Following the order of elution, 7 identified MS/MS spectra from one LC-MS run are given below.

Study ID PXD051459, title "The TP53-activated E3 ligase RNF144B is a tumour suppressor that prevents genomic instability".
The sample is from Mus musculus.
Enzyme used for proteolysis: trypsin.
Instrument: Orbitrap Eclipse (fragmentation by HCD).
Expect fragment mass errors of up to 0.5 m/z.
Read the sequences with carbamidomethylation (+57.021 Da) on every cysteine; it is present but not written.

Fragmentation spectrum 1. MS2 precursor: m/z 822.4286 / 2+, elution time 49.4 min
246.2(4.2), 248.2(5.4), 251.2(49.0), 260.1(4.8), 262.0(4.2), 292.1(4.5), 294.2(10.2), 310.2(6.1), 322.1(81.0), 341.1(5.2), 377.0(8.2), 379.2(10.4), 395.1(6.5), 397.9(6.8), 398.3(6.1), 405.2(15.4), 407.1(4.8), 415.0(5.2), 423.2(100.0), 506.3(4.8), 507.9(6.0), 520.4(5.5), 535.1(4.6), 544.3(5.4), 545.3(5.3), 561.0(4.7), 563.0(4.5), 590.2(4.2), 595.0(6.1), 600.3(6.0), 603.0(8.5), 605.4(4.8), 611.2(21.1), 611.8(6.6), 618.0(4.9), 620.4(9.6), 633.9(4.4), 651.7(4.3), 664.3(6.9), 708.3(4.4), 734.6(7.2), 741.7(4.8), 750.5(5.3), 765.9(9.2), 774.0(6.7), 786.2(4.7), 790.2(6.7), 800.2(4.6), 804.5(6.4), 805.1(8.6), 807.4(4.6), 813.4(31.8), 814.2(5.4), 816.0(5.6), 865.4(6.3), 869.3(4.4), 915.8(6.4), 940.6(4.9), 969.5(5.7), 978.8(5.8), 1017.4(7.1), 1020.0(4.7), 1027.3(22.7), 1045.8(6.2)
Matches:
- [Acetyl]-AHATPPSALEQGGPIR | near certain, 99%
Share of listed intensity explained: 58%; Protein: Protein NATD1 (Natd1, Q9DBW3); Taxon: Mus musculus
Fragment annotation:
246.2(4.2) <n/a>, 248.2(5.4) <n/a>, 251.2(49.0) <b2>, 260.1(4.8) <n/a>, 262.0(4.2) <n/a>, 292.1(4.5) <n/a>, 294.2(10.2) <a3>, 310.2(6.1) <n/a>, 322.1(81.0) <b3>, 341.1(5.2) <n/a>, 377.0(8.2) <n/a>, 379.2(10.4) <b8-H2O^2>, 395.1(6.5) <a4>, 397.9(6.8) <n/a>, 398.3(6.1) <n/a>, 405.2(15.4) <b4-H2O>, 407.1(4.8) <n/a>, 415.0(5.2) <n/a>, 423.2(100.0) <b4>, 506.3(4.8) <n/a>, 507.9(6.0) <n/a>, 520.4(5.5) <b5>, 535.1(4.6) <n/a>, 544.3(5.4) <n/a>, 545.3(5.3) <n/a>, 561.0(4.7) <n/a>, 563.0(4.5) <n/a>, 590.2(4.2) <n/a>, 595.0(6.1) <n/a>, 600.3(6.0) <n/a>, 603.0(8.5) <n/a>, 605.4(4.8) <n/a>, 611.2(21.1) <y12^2>, 611.8(6.6) <n/a>, 618.0(4.9) <n/a>, 620.4(9.6) <n/a>, 633.9(4.4) <n/a>, 651.7(4.3) <n/a>, 664.3(6.9) <n/a>, 708.3(4.4) <n/a>, 734.6(7.2) <n/a>, 741.7(4.8) <n/a>, 750.5(5.3) <n/a>, 765.9(9.2) <y15^2>, 774.0(6.7) <n/a>, 786.2(4.7) <n/a>, 790.2(6.7) <n/a>, 800.2(4.6) <n/a>, 804.5(6.4) <n/a>, 805.1(8.6) <n/a>, 807.4(4.6) <n/a>, 813.4(31.8) <parent-H2O^2>, 814.2(5.4) <n/a>, 816.0(5.6) <n/a>, 865.4(6.3) <n/a>, 869.3(4.4) <y8>, 915.8(6.4) <n/a>, 940.6(4.9) <y9>, 969.5(5.7) <n/a>, 978.8(5.8) <n/a>, 1017.4(7.1) <b10>, 1020.0(4.7) <n/a>, 1027.3(22.7) <y10>, 1045.8(6.2) <n/a>

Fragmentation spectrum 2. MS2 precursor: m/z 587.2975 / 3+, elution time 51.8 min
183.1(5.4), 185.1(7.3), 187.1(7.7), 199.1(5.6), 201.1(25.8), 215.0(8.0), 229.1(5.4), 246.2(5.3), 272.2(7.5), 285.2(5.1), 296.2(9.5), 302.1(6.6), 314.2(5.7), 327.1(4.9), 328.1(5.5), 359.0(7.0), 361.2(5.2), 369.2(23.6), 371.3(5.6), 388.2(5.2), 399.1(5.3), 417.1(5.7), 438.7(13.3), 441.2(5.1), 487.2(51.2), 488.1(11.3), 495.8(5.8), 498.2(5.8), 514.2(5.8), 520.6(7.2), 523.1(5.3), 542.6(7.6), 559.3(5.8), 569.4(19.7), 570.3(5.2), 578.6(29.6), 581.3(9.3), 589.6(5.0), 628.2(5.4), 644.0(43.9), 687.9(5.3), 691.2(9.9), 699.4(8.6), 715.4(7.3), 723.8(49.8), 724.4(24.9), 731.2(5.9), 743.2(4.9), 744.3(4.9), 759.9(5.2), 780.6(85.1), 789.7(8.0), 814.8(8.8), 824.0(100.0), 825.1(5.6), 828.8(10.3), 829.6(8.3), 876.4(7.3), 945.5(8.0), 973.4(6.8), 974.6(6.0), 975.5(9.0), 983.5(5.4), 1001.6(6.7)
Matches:
- LSLCFRPTSEAEPPR | near certain, 99%
Share of listed intensity explained: 51%; Protein: Fasciculation and elongation protein zeta-2 (Fez2, Q6TYB5); Taxon: Mus musculus
Fragment annotation:
183.1(5.4) <b2-H2O>, 185.1(7.3) <n/a>, 187.1(7.7) <n/a>, 199.1(5.6) <n/a>, 201.1(25.8) <b2>, 215.0(8.0) <n/a>, 229.1(5.4) <n/a>, 246.2(5.3) <n/a>, 272.2(7.5) <y2>, 285.2(5.1) <n/a>, 296.2(9.5) <b3-H2O>, 302.1(6.6) <n/a>, 314.2(5.7) <b3>, 327.1(4.9) <n/a>, 328.1(5.5) <n/a>, 359.0(7.0) <n/a>, 361.2(5.2) <n/a>, 369.2(23.6) <y3>, 371.3(5.6) <n/a>, 388.2(5.2) <n/a>, 399.1(5.3) <n/a>, 417.1(5.7) <n/a>, 438.7(13.3) <n/a>, 441.2(5.1) <n/a>, 487.2(51.2) <n/a>, 488.1(11.3) <n/a>, 495.8(5.8) <n/a>, 498.2(5.8) <y4>, 514.2(5.8) <n/a>, 520.6(7.2) <n/a>, 523.1(5.3) <n/a>, 542.6(7.6) <n/a>, 559.3(5.8) <n/a>, 569.4(19.7) <y5>, 570.3(5.2) <n/a>, 578.6(29.6) <n/a>, 581.3(9.3) <parent-H2O^3>, 589.6(5.0) <n/a>, 628.2(5.4) <n/a>, 644.0(43.9) <y11^2>, 687.9(5.3) <n/a>, 691.2(9.9) <n/a>, 699.4(8.6) <n/a>, 715.4(7.3) <n/a>, 723.8(49.8) <y12^2>, 724.4(24.9) <n/a>, 731.2(5.9) <n/a>, 743.2(4.9) <n/a>, 744.3(4.9) <n/a>, 759.9(5.2) <n/a>, 780.6(85.1) <y13^2>, 789.7(8.0) <n/a>, 814.8(8.8) <y14-H2O^2>, 824.0(100.0) <y14^2>, 825.1(5.6) <n/a>, 828.8(10.3) <n/a>, 829.6(8.3) <n/a>, 876.4(7.3) <n/a>, 945.5(8.0) <n/a>, 973.4(6.8) <n/a>, 974.6(6.0) <n/a>, 975.5(9.0) <b8>, 983.5(5.4) <y9>, 1001.6(6.7) <n/a>

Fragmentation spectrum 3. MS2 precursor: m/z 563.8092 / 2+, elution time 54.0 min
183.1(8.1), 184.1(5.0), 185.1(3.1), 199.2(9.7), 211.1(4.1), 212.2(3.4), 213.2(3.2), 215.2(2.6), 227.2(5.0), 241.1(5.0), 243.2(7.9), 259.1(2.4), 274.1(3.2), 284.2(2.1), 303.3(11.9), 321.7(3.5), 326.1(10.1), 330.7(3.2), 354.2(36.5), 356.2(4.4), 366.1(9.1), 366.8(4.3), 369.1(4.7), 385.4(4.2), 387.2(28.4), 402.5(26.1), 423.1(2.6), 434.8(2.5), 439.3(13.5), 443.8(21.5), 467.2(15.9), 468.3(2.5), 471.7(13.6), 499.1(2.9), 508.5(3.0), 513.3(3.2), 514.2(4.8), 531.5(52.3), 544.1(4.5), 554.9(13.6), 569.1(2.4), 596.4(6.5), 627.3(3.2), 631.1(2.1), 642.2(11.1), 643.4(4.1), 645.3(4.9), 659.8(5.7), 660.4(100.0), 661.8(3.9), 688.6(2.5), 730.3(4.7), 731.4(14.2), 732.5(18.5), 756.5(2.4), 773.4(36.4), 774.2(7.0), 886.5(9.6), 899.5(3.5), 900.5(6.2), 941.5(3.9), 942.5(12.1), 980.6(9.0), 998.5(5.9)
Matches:
- [Gln->pyro-Glu]-QELLEEVRK | near certain, 99%
Share of listed intensity explained: 63%; Protein: Vasodilator-stimulated phosphoprotein (Vasp, P70460); Taxon: Mus musculus
Fragment annotation:
183.1(8.1) <n/a>, 184.1(5.0) <n/a>, 185.1(3.1) <n/a>, 199.2(9.7) <n/a>, 211.1(4.1) <n/a>, 212.2(3.4) <n/a>, 213.2(3.2) <n/a>, 215.2(2.6) <n/a>, 227.2(5.0) <n/a>, 241.1(5.0) <b2>, 243.2(7.9) <n/a>, 259.1(2.4) <n/a>, 274.1(3.2) <n/a>, 284.2(2.1) <n/a>, 303.3(11.9) <y2>, 321.7(3.5) <n/a>, 326.1(10.1) <a3>, 330.7(3.2) <n/a>, 354.2(36.5) <b3>, 356.2(4.4) <n/a>, 366.1(9.1) <n/a>, 366.8(4.3) <n/a>, 369.1(4.7) <n/a>, 385.4(4.2) <y3-NH3>, 387.2(28.4) <y6^2>, 402.5(26.1) <y3>, 423.1(2.6) <n/a>, 434.8(2.5) <n/a>, 439.3(13.5) <a4>, 443.8(21.5) <y7^2>, 467.2(15.9) <b4>, 468.3(2.5) <b4 iso1>, 471.7(13.6) <n/a>, 499.1(2.9) <n/a>, 508.5(3.0) <n/a>, 513.3(3.2) <n/a>, 514.2(4.8) <n/a>, 531.5(52.3) <y4>, 544.1(4.5) <n/a>, 554.9(13.6) <parent-H2O^2>, 569.1(2.4) <n/a>, 596.4(6.5) <b5>, 627.3(3.2) <n/a>, 631.1(2.1) <n/a>, 642.2(11.1) <n/a>, 643.4(4.1) <n/a>, 645.3(4.9) <n/a>, 659.8(5.7) <n/a>, 660.4(100.0) <y5>, 661.8(3.9) <n/a>, 688.6(2.5) <n/a>, 730.3(4.7) <n/a>, 731.4(14.2) <n/a>, 732.5(18.5) <n/a>, 756.5(2.4) <y6-NH3>, 773.4(36.4) <y6>, 774.2(7.0) <n/a>, 886.5(9.6) <y7>, 899.5(3.5) <n/a>, 900.5(6.2) <n/a>, 941.5(3.9) <n/a>, 942.5(12.1) <n/a>, 980.6(9.0) <b8>, 998.5(5.9) <n/a>

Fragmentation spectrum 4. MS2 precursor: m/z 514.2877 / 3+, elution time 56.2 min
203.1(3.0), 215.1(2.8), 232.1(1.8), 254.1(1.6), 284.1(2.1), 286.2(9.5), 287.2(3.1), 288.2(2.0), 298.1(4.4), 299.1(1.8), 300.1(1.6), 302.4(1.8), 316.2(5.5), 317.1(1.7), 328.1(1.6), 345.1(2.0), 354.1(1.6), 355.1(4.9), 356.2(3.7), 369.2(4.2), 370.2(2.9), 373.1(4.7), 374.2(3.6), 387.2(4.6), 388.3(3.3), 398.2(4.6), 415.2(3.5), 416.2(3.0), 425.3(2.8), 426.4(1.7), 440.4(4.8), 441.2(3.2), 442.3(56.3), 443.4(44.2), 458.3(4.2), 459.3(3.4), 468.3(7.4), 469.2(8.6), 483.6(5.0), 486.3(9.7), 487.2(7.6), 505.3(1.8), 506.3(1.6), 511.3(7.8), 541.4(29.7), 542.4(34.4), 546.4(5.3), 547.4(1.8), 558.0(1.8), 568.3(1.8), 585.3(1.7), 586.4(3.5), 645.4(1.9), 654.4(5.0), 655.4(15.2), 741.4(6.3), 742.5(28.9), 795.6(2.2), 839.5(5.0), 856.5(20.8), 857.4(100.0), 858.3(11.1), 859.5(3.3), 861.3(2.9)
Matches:
- GEELFGLTVHAVLR | very likely, 90%
Share of listed intensity explained: 16%; Protein: Histone-lysine N-methyltransferase 2D (Kmt2d, Q6PDK2); Taxon: Mus musculus
Fragment annotation:
203.1(3.0) <n/a>, 215.1(2.8) <n/a>, 232.1(1.8) <n/a>, 254.1(1.6) <n/a>, 284.1(2.1) <n/a>, 286.2(9.5) <n/a>, 287.2(3.1) <n/a>, 288.2(2.0) <n/a>, 298.1(4.4) <n/a>, 299.1(1.8) <n/a>, 300.1(1.6) <n/a>, 302.4(1.8) <n/a>, 316.2(5.5) <b3>, 317.1(1.7) <n/a>, 328.1(1.6) <n/a>, 345.1(2.0) <n/a>, 354.1(1.6) <n/a>, 355.1(4.9) <n/a>, 356.2(3.7) <n/a>, 369.2(4.2) <n/a>, 370.2(2.9) <n/a>, 373.1(4.7) <n/a>, 374.2(3.6) <n/a>, 387.2(4.6) <y3>, 388.3(3.3) <n/a>, 398.2(4.6) <y7^2>, 415.2(3.5) <n/a>, 416.2(3.0) <n/a>, 425.3(2.8) <n/a>, 426.4(1.7) <n/a>, 440.4(4.8) <n/a>, 441.2(3.2) <n/a>, 442.3(56.3) <n/a>, 443.4(44.2) <n/a>, 458.3(4.2) <y4>, 459.3(3.4) <n/a>, 468.3(7.4) <n/a>, 469.2(8.6) <n/a>, 483.6(5.0) <n/a>, 486.3(9.7) <n/a>, 487.2(7.6) <n/a>, 505.3(1.8) <n/a>, 506.3(1.6) <n/a>, 511.3(7.8) <n/a>, 541.4(29.7) <n/a>, 542.4(34.4) <b10^2>, 546.4(5.3) <n/a>, 547.4(1.8) <n/a>, 558.0(1.8) <n/a>, 568.3(1.8) <n/a>, 585.3(1.7) <n/a>, 586.4(3.5) <n/a>, 645.4(1.9) <n/a>, 654.4(5.0) <n/a>, 655.4(15.2) <n/a>, 741.4(6.3) <n/a>, 742.5(28.9) <y13^2>, 795.6(2.2) <y7>, 839.5(5.0) <n/a>, 856.5(20.8) <n/a>, 857.4(100.0) <n/a>, 858.3(11.1) <n/a>, 859.5(3.3) <n/a>, 861.3(2.9) <n/a>

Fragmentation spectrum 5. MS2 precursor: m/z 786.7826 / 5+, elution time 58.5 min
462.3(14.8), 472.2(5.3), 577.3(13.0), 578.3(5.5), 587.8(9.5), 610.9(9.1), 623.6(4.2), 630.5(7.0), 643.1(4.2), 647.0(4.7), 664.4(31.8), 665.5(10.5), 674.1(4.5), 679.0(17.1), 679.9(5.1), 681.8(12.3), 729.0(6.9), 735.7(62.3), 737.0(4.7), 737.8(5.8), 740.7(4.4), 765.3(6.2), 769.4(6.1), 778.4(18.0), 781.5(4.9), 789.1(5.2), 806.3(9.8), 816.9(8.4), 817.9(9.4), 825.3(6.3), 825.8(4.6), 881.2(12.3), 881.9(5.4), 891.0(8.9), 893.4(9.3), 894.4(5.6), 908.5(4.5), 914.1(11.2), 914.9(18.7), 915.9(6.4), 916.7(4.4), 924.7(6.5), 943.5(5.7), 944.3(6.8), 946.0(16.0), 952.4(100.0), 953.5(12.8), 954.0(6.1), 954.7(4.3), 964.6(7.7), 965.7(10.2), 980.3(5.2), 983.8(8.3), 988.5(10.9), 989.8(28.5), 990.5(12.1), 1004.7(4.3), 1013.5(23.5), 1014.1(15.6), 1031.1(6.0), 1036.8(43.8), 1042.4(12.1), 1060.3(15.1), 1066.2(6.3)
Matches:
- LQGHEGPVCAVHAIYQSGPSEGEQHALIASAASDSTVR | very likely, 90%
Share of listed intensity explained: 35%
Fragment annotation:
462.3(14.8) <y4>, 472.2(5.3) <n/a>, 577.3(13.0) <y5>, 578.3(5.5) <y5 iso1>, 587.8(9.5) <n/a>, 610.9(9.1) <n/a>, 623.6(4.2) <n/a>, 630.5(7.0) <n/a>, 643.1(4.2) <n/a>, 647.0(4.7) <n/a>, 664.4(31.8) <y6>, 665.5(10.5) <y6 iso1>, 674.1(4.5) <n/a>, 679.0(17.1) <b13^2>, 679.9(5.1) <n/a>, 681.8(12.3) <n/a>, 729.0(6.9) <n/a>, 735.7(62.3) <b14^2>, 737.0(4.7) <n/a>, 737.8(5.8) <n/a>, 740.7(4.4) <n/a>, 765.3(6.2) <n/a>, 769.4(6.1) <n/a>, 778.4(18.0) <n/a>, 781.5(4.9) <n/a>, 789.1(5.2) <n/a>, 806.3(9.8) <y8>, 816.9(8.4) <b15^2>, 817.9(9.4) <n/a>, 825.3(6.3) <n/a>, 825.8(4.6) <n/a>, 881.2(12.3) <b16^2>, 881.9(5.4) <n/a>, 891.0(8.9) <n/a>, 893.4(9.3) <y9>, 894.4(5.6) <y9 iso1>, 908.5(4.5) <n/a>, 914.1(11.2) <n/a>, 914.9(18.7) <n/a>, 915.9(6.4) <n/a>, 916.7(4.4) <n/a>, 924.7(6.5) <n/a>, 943.5(5.7) <n/a>, 944.3(6.8) <n/a>, 946.0(16.0) <n/a>, 952.4(100.0) <n/a>, 953.5(12.8) <n/a>, 954.0(6.1) <n/a>, 954.7(4.3) <n/a>, 964.6(7.7) <y10>, 965.7(10.2) <n/a>, 980.3(5.2) <n/a>, 983.8(8.3) <n/a>, 988.5(10.9) <n/a>, 989.8(28.5) <b28^3>, 990.5(12.1) <n/a>, 1004.7(4.3) <n/a>, 1013.5(23.5) <y20^2 or b29^3>, 1014.1(15.6) <n/a>, 1031.1(6.0) <n/a>, 1036.8(43.8) <n/a>, 1042.4(12.1) <y21^2 or b30^3>, 1060.3(15.1) <n/a>, 1066.2(6.3) <n/a>

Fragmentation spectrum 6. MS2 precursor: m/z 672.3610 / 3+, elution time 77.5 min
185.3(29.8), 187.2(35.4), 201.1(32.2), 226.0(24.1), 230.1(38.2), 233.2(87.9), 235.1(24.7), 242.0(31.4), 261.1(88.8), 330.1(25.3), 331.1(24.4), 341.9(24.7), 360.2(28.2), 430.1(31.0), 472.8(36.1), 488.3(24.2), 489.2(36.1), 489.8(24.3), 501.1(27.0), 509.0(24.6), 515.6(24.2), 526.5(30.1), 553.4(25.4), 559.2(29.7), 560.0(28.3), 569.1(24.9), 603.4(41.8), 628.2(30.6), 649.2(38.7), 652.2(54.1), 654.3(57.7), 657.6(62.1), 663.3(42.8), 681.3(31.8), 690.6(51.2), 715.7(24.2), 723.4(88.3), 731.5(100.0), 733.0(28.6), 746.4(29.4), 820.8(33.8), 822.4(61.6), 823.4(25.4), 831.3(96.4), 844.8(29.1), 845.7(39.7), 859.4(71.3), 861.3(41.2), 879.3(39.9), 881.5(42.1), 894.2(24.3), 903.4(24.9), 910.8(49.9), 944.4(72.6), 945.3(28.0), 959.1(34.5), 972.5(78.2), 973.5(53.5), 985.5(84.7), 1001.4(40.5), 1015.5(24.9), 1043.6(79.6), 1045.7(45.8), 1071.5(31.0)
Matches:
- RTVNMDNLVLQQVLESR | very likely, 90%
Share of listed intensity explained: 28%; Protein: Gasdermin-E (Gsdme, Q9Z2D3); Taxon: Mus musculus
Fragment annotation:
185.3(29.8) <n/a>, 187.2(35.4) <n/a>, 201.1(32.2) <n/a>, 226.0(24.1) <n/a>, 230.1(38.2) <a2>, 233.2(87.9) <n/a>, 235.1(24.7) <n/a>, 242.0(31.4) <n/a>, 261.1(88.8) <n/a>, 330.1(25.3) <n/a>, 331.1(24.4) <n/a>, 341.9(24.7) <n/a>, 360.2(28.2) <n/a>, 430.1(31.0) <n/a>, 472.8(36.1) <b8^2>, 488.3(24.2) <n/a>, 489.2(36.1) <n/a>, 489.8(24.3) <n/a>, 501.1(27.0) <n/a>, 509.0(24.6) <n/a>, 515.6(24.2) <n/a>, 526.5(30.1) <n/a>, 553.4(25.4) <n/a>, 559.2(29.7) <n/a>, 560.0(28.3) <n/a>, 569.1(24.9) <n/a>, 603.4(41.8) <y5>, 628.2(30.6) <n/a>, 649.2(38.7) <n/a>, 652.2(54.1) <n/a>, 654.3(57.7) <n/a>, 657.6(62.1) <n/a>, 663.3(42.8) <n/a>, 681.3(31.8) <n/a>, 690.6(51.2) <n/a>, 715.7(24.2) <n/a>, 723.4(88.3) <n/a>, 731.5(100.0) <y6>, 733.0(28.6) <n/a>, 746.4(29.4) <n/a>, 820.8(33.8) <n/a>, 822.4(61.6) <n/a>, 823.4(25.4) <n/a>, 831.3(96.4) <b7>, 844.8(29.1) <n/a>, 845.7(39.7) <n/a>, 859.4(71.3) <y7>, 861.3(41.2) <n/a>, 879.3(39.9) <y15^2>, 881.5(42.1) <n/a>, 894.2(24.3) <n/a>, 903.4(24.9) <n/a>, 910.8(49.9) <n/a>, 944.4(72.6) <b8>, 945.3(28.0) <b8 iso1>, 959.1(34.5) <n/a>, 972.5(78.2) <y8>, 973.5(53.5) <y8 iso1>, 985.5(84.7) <n/a>, 1001.4(40.5) <n/a>, 1015.5(24.9) <n/a>, 1043.6(79.6) <b9>, 1045.7(45.8) <n/a>, 1071.5(31.0) <y9>

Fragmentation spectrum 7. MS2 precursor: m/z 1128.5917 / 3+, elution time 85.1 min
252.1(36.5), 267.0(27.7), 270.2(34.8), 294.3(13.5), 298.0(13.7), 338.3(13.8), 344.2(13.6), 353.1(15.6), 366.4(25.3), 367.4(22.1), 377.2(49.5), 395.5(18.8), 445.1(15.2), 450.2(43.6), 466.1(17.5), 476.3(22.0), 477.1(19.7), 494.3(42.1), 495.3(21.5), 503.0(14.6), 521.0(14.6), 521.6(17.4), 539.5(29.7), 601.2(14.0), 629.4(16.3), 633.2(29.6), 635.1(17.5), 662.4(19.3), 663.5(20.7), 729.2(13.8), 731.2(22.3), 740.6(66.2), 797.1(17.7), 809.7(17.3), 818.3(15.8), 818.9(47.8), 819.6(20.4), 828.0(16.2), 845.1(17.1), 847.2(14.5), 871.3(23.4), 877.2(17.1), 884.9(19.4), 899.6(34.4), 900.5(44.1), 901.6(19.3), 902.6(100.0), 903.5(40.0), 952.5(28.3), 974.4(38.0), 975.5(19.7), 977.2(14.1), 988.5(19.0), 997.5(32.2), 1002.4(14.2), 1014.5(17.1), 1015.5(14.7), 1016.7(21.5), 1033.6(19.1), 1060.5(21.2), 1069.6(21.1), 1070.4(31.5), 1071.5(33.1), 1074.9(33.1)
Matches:
- VSSQQVSEELPPVTVPAPATTPAPTPAPASMAVR | very likely, 90%
Share of listed intensity explained: 26%
Fragment annotation:
252.1(36.5) <n/a>, 267.0(27.7) <n/a>, 270.2(34.8) <n/a>, 294.3(13.5) <n/a>, 298.0(13.7) <n/a>, 338.3(13.8) <n/a>, 344.2(13.6) <n/a>, 353.1(15.6) <n/a>, 366.4(25.3) <n/a>, 367.4(22.1) <n/a>, 377.2(49.5) <n/a>, 395.5(18.8) <n/a>, 445.1(15.2) <n/a>, 450.2(43.6) <y9^2>, 466.1(17.5) <n/a>, 476.3(22.0) <y4>, 477.1(19.7) <n/a>, 494.3(42.1) <n/a>, 495.3(21.5) <n/a>, 503.0(14.6) <n/a>, 521.0(14.6) <n/a>, 521.6(17.4) <n/a>, 539.5(29.7) <n/a>, 601.2(14.0) <n/a>, 629.4(16.3) <b6>, 633.2(29.6) <n/a>, 635.1(17.5) <n/a>, 662.4(19.3) <n/a>, 663.5(20.7) <n/a>, 729.2(13.8) <n/a>, 731.2(22.3) <y7>, 740.6(66.2) <n/a>, 797.1(17.7) <n/a>, 809.7(17.3) <n/a>, 818.3(15.8) <n/a>, 818.9(47.8) <y17^2>, 819.6(20.4) <n/a>, 828.0(16.2) <n/a>, 845.1(17.1) <n/a>, 847.2(14.5) <n/a>, 871.3(23.4) <n/a>, 877.2(17.1) <n/a>, 884.9(19.4) <n/a>, 899.6(34.4) <y9>, 900.5(44.1) <n/a>, 901.6(19.3) <n/a>, 902.6(100.0) <y19^2>, 903.5(40.0) <n/a>, 952.5(28.3) <n/a>, 974.4(38.0) <b9>, 975.5(19.7) <b9 iso1>, 977.2(14.1) <n/a>, 988.5(19.0) <n/a>, 997.5(32.2) <n/a>, 1002.4(14.2) <y21^2>, 1014.5(17.1) <n/a>, 1015.5(14.7) <n/a>, 1016.7(21.5) <n/a>, 1033.6(19.1) <n/a>, 1060.5(21.2) <n/a>, 1069.6(21.1) <b10-H2O>, 1070.4(31.5) <b10-NH3>, 1071.5(33.1) <n/a>, 1074.9(33.1) <n/a>